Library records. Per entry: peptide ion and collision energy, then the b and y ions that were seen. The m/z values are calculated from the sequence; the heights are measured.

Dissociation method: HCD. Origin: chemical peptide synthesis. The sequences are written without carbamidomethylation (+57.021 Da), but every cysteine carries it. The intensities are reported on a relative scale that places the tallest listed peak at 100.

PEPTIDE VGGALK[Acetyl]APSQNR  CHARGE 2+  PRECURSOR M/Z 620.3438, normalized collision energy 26
[157.0972,1] <b2>
[175.1190,1] <y1>
[214.1186,5] <b3>
[285.1557,13] <b4>
[289.1619,5] <y2>
[398.2398,12] <b5>
[417.2205,1] <y3>
[421.7276,4] <y7^2>
[478.2696,9] <y8^2>
[513.7881,1] <y9^2>
[542.2989,3] <y10^2>
[568.3453,21] <b6>
[570.8096,5] <y11^2>
[601.3052,100] <y5>
[639.3824,24] <b7>
[672.3423,85] <y6>
[842.4479,50] <y7>
[955.5320,20] <y8>
[1083.5906,2] <y10>
[1140.6119,3] <y11>

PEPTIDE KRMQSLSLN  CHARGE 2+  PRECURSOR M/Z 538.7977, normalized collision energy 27
[133.0608,68] <y1>
[246.1448,32] <y2>
[285.2033,4] <b2>
[333.1768,12] <y3>
[372.7129,12] <b6^2>
[416.2289,36] <b7^2>
[472.7709,100] <b8^2>
[533.2930,4] <y5>
[544.3024,12] <b4>
[631.3344,8] <b5>
[744.4185,40] <b6>
[831.4506,40] <b7>
[944.5346,40] <b8>

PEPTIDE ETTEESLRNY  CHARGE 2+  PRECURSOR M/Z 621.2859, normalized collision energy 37
[182.0812,41] <y1>
[231.0975,74] <b2>
[296.1241,30] <y2>
[452.2252,26] <y3>
[565.3093,20] <y4>
[652.3413,98] <y5>
[781.3839,100] <y6>
[910.4265,54] <y7>
[1011.4742,56] <y8>

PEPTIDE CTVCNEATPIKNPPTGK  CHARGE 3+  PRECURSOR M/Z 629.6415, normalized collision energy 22
[147.1128,2] <y1>
[204.1343,1] <y2>
[262.0856,35] <b2>
[361.1540,11] <b3>
[371.2163,2] <y7^2>
[476.2847,27] <y9^2>
[499.2875,8] <y5>
[521.1847,3] <b4>
[526.8086,10] <y10^2>
[562.3271,11] <y11^2>
[613.3304,6] <y6>
[626.8484,6] <y12^2>
[683.8699,25] <y13^2>
[694.8185,2] <b12^2>
[741.4254,2] <y7>
[763.8852,82] <y14^2>
[813.4194,100] <y15^2>
[835.3073,5] <b7>
[863.9432,15] <y16^2>
[870.9058,1] <b16^2>
[936.3550,3] <b8>
[951.5622,15] <y9>
[1052.6099,2] <y10>

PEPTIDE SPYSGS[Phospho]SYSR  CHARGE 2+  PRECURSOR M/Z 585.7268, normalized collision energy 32
[175.1190,43] <y1>
[185.0921,100] <b2>
[262.1510,8] <y2>
[348.1554,42] <b3>
[425.2143,17] <y3>
[435.1874,16] <b4>
[542.2108,34] <y9^2>
[736.2662,33] <y6>
[823.2982,75] <y7>
[986.3615,46] <y8>

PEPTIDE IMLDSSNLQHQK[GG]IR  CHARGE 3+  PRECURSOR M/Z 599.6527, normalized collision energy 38
[175.1190,34] <y1>
[245.1318,31] <b2>
[288.2030,16] <y2>
[398.2328,11] <y5^2>
[518.8041,3] <y7^2>
[530.3409,30] <y3>
[575.8256,8] <y8^2>
[619.3416,10] <y9^2>
[658.3995,55] <y4>
[662.8577,21] <y10^2>
[720.3711,22] <y11^2>
[776.9131,20] <y12^2>
[795.4584,100] <y5>
[842.4334,9] <y13^2>
[923.5170,67] <y6>
[1036.6011,23] <y7>
[1150.6439,17] <y8>
[1237.6760,11] <y9>
[1324.7080,8] <y10>
[1439.7350,7] <y11>